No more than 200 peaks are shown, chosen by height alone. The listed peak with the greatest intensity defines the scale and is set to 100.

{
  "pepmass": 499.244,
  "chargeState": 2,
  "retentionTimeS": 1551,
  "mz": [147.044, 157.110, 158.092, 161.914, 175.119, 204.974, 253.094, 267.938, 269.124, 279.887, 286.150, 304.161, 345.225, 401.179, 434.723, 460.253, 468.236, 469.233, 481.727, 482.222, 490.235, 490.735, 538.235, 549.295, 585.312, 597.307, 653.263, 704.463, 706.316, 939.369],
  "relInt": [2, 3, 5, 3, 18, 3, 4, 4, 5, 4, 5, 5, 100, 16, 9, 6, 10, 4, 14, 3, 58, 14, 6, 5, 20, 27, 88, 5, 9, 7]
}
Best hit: ERDHDLGR [high, 99%]
Modifications: none; Chemical formula: C39H64N16O15; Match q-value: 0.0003; Neutral mass: 996.473 Da; Order not fixed by the main ion series: L6-G7
Annotated peaks:
345.23	y_3
653.26	b_5
490.24	precursor-H2O^2
597.31	y_5
175.12	y_1
401.18	b_3
490.74	precursor-H2O^2 13C
434.72	y_7^2
538.24	b_4
460.25	y_4
269.12	b_2-NH3
286.15	b_2
158.09	y_1-NH3
253.09	int. DH
157.11	y_1-H2O

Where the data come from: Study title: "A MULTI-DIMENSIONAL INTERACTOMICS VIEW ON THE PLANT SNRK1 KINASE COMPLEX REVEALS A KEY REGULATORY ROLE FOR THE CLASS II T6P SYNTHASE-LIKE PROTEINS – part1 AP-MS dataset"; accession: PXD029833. Species sampled: Arabidopsis thaliana. GSrhino tag affinity purification on IgG magnetic beads from total protein extracts (some with DSP cross-linking or digitonin, or TAP), on-bead or in-solution Trypsin/Lys-C digestion, label-free LC-MS/MS on LTQ Orbitrap Velos or Q Exactive. The digestion used trypsin.